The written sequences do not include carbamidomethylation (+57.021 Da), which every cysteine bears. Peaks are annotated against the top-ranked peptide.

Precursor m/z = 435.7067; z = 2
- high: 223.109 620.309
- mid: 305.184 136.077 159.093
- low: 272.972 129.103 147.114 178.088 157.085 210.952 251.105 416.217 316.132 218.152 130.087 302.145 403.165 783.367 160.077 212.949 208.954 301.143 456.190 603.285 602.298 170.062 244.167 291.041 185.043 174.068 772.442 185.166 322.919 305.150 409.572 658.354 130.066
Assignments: y1 147.114 | y2 218.152 | y3 305.184 | y5 620.309 | y6 783.367 | b2 251.105 | y1-H2O 129.103 | y1-NH3 130.087 | y4-H2O 416.217 | y5-H2O 602.298 | y5-NH3 603.285 | y5-NH3^2+ 302.145 | a2 223.109 | int. WE 316.132 | int. WES 403.165 | Imm-Y 136.077 | Imm-W 159.093
Putative peptide: SYWESAK
Match confidence: near certain
Modifications: none
Precursor mass error: +7.9 ppm
Cleavages seen: 5 of 6
Protein's organism: Homo sapiens

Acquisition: Species of origin: Homo sapiens. Note that fragmentation was by HCD.